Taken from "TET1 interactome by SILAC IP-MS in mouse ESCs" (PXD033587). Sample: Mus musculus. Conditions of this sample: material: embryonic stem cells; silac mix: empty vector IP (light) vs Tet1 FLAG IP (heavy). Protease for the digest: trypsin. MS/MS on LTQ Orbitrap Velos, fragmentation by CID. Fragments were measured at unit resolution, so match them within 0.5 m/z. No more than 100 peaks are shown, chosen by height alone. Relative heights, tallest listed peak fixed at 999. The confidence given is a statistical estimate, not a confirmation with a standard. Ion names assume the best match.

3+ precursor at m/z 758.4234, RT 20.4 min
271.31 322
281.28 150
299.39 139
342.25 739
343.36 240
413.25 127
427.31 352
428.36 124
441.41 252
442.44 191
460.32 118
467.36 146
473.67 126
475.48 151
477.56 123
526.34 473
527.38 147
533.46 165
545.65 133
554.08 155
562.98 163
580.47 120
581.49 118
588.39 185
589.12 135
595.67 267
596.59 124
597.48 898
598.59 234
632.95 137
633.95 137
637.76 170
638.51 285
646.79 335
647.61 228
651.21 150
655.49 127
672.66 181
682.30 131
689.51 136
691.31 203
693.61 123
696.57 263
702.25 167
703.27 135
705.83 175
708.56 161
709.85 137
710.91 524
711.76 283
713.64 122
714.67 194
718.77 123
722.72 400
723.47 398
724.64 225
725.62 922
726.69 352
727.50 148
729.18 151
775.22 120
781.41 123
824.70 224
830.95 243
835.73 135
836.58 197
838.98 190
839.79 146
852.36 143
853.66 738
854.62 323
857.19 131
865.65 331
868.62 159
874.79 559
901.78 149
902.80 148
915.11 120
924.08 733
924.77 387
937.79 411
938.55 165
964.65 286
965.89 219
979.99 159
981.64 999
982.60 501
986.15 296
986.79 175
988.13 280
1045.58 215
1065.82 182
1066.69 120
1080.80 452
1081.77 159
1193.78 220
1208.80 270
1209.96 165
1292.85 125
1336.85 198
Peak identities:
mz,ion
299.39,y2+ +NR[+10.0083]
427.31,y3+ +Q
526.34,y4+ +V
597.48,y5+ +A
981.64,y8+ +QQQ
1080.80,y9+ +V
1208.80,y10+ +Q
1336.85,y11+ +Q
986.15,y17++
696.57,b6+
824.70,b7+ +Q
1065.82,b9+ +IQ
533.46,b9++
1193.78,b10+ +Q
1292.85,b11+ +V
710.91,b12++ +Q
775.22,b13++ +Q
874.79,b15++ +QA
924.08,b16++ +V
988.13,b17++ +Q
281.28,y2-H2O+
580.47,y5-NH3+
708.56,y6-NH3+
836.58,y7-NH3+
964.65,y8-NH3+
865.65,b15-H2O++
725.62,y6+ or y12++
853.66,y7+ or y14++
937.79,b8+ or y16++
428.36,y3+ iso1
527.38,y4+ iso1
598.59,y5+ iso1
982.60,y8+ iso1
1066.69,b9+ iso1
1081.77,y9+ iso1
1209.96,y10+ iso1
Match: K[+8.0142]R[+10.0083]PAPQQIQQVQQQAVQNR[+10.0083]
How sure: firm, 99%
Formula: C76[13C]18H161N25[15N]10O29 | Precursor mass error: -1.0 ppm | Intensity explained: 49% | Backbone bonds with an ion: 13 of 18 | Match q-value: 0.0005 | From protein: SWI/SNF-related matrix-associated actin-dependent regulator of chromatin subfamily D member 1 (Smarcd1, Q61466) | Residues: 101-119 | Order taken from the database: K1-R2, P3-Q6, N18-R19